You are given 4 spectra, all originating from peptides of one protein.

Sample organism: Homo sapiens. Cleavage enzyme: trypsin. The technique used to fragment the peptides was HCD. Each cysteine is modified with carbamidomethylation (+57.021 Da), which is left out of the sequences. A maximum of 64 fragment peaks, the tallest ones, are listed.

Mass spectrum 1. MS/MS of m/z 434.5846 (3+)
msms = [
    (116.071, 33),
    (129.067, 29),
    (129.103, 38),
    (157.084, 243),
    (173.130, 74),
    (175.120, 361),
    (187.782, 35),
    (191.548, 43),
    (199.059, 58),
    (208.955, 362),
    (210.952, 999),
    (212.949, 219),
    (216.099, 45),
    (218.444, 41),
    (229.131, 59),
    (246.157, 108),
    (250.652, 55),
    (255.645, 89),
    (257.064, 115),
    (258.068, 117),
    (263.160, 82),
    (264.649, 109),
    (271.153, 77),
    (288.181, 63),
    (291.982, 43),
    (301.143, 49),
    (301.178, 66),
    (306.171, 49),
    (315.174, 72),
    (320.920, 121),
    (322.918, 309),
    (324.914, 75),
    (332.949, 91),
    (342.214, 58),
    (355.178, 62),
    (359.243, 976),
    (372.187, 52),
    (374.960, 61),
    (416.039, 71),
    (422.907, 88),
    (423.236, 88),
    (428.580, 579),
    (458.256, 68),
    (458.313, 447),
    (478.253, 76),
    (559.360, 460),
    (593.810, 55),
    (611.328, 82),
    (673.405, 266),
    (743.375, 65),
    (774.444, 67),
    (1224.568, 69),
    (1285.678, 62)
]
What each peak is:
ion	m/z
y1+ +R	175.12
y2+ +A	246.16
y3+ +L	359.24
y4+ +V	458.31
y5+ +T	559.36
y6+ +N	673.41
y7+ +T	774.44
b2+ +RN	271.15
b4++ +KE	264.65
b5++ +T	315.17
b6+ +N	743.38
y2-NH3+	229.13
y3-NH3+	342.21
b4-H2O++	255.65
b5-H2O+	611.33
b5-H2O++	306.17
parent-H2O+++	428.58
TN internal	216.10
NKE internal	372.19
Best hit: RNKETNTVLAR, confident, 99%

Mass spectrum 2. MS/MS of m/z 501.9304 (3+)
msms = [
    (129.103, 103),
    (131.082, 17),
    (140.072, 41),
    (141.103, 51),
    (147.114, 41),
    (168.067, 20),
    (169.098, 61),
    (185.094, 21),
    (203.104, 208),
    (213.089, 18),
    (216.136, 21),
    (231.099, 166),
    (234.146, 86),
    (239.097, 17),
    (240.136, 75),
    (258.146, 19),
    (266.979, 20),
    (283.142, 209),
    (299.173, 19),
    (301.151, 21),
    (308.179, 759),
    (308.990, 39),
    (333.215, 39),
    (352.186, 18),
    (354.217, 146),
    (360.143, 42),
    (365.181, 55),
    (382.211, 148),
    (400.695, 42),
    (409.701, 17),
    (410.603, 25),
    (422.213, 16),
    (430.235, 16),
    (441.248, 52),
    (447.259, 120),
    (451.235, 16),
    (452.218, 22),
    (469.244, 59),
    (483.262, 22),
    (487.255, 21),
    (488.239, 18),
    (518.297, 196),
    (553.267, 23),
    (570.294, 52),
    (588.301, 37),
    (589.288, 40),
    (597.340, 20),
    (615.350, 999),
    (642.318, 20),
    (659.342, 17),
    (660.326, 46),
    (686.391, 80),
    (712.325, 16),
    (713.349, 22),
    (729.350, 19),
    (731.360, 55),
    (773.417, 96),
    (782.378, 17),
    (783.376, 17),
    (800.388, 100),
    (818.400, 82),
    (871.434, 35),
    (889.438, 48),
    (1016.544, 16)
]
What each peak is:
ion	m/z
y1+ +K	147.11
y2+ +S	234.15
y3+ +V	333.22
y4+ +N	447.26
y5+ +A	518.30
y6+ +P	615.35
y6++	308.18
y7+ +A	686.39
y8+ +S	773.42
y11+ +TAA	1016.54
b2+ +TE	231.10
b3+ +E	360.14
b4+ +K	488.24
b5+ +T	589.29
b6+ +A	660.33
b7+ +A	731.36
b8+ +S	818.40
b8++	409.70
b9+ +A	889.44
y1-H2O+	129.10
y2-H2O+	216.14
y4-NH3+	430.24
y6-H2O+	597.34
y6-H2O++	299.17
b2-H2O+	213.09
b6-H2O+	642.32
b7-H2O+	713.35
b8-H2O+	800.39
b8-H2O++	400.70
a2+	203.10
AP-CO internal	141.10
AP internal	169.10
APA internal	240.14
EK internal	258.15
PAN internal	283.14
NVS internal	301.15
PANV internal	382.21
PANVS internal	469.24
Best hit: TEEKTAASAPANVSK, confident, 99%

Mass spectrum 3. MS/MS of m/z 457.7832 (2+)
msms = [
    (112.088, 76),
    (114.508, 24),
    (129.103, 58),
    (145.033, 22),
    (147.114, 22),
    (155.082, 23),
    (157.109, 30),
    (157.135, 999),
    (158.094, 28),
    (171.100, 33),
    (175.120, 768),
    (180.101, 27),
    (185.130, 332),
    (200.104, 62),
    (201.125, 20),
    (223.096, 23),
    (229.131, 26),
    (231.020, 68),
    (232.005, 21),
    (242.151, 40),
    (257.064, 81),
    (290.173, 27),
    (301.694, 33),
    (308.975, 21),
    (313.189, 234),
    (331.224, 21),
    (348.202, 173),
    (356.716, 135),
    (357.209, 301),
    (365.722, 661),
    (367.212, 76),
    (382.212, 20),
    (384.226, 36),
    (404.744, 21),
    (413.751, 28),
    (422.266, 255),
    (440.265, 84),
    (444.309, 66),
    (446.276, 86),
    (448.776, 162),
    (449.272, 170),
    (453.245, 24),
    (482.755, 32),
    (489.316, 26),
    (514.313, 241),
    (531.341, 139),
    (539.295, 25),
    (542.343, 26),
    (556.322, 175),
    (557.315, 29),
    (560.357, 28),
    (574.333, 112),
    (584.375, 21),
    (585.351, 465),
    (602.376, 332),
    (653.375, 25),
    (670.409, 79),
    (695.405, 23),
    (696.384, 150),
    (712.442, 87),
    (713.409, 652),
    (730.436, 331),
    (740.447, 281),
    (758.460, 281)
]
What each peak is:
ion	m/z
y1+ +R	175.12
y2+ +R	331.22
y3+ +I	444.31
y4+ +S	531.34
y5+ +A	602.38
y5++	301.69
y6+ +Q	730.44
y6++	365.72
y7++ +I	422.27
b2+ +AI	185.13
b3+ +Q	313.19
b4+ +A	384.23
b7+ +SIR	740.45
y1-H2O+	157.11
y1-NH3+	158.09
y4-NH3+	514.31
y5-H2O+	584.38
y5-NH3+	585.35
y6-NH3+	713.41
y6-H2O++	356.72
y6-NH3++	357.21
y7-NH3++	413.75
b5-H2O+	453.25
a2+	157.14
parent-H2O++	448.78
parent-NH3++	449.27
QA internal	200.10
SI internal	201.13
IQ internal	242.15
R-NH3 immonium	112.09
Best hit: AIQASIRR, confident, 99%

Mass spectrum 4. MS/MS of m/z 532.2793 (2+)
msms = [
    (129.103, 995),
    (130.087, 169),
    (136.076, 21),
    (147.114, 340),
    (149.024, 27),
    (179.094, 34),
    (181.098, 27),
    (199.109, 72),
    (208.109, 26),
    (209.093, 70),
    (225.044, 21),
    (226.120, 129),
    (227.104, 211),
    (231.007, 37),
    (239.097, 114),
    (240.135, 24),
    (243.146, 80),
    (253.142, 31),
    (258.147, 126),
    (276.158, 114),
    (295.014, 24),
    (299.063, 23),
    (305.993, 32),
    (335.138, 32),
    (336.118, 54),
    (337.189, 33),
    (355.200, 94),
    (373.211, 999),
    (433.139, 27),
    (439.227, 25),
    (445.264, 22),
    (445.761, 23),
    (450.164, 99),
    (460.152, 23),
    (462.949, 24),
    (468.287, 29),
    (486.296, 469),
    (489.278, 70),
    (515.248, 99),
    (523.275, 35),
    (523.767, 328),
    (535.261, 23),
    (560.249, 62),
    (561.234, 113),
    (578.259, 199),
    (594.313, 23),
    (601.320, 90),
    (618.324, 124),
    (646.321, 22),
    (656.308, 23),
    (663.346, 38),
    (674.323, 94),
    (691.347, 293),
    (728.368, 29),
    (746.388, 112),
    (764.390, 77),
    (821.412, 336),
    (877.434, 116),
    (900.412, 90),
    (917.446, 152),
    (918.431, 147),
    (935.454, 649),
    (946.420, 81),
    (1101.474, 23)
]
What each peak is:
ion	m/z
y1+ +K	147.11
y2+ +E	276.16
y3+ +P	373.21
y4+ +L	486.30
y5+ +D	601.32
y6+ +Y	764.39
y7+ +G	821.41
y8+ +N	935.45
b2+ +KN	243.15
b5+ +GYD	578.26
b6+ +L	691.35
b8+ +PE	917.45
y1-H2O+	129.10
y1-NH3+	130.09
y2-H2O+	258.15
y3-H2O+	355.20
y4-H2O+	468.29
y8-NH3+	918.43
b2-NH3+	226.12
b5-H2O+	560.25
b5-NH3+	561.23
b6-NH3+	674.32
b8-NH3+	900.41
parent-H2O++	523.28
parent-NH3++	523.77
PE-CO internal	199.11
PE-H2O internal	209.09
PE internal	227.10
NGY internal	335.14
NGYD internal	450.16
Y immonium	136.08
Best hit: KNGYDLPEK, confident, 99%

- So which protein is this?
  RalBP1-associated Eps domain-containing protein 1 (REPS1, Q96D71).

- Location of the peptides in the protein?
  KNGYDLPEK (354-362), TEEKTAASAPANVSK (677-691), AIQASIRR (747-754), RNKETNTVLAR (754-764).

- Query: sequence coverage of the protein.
  A total of 42 of 796 residues (5%).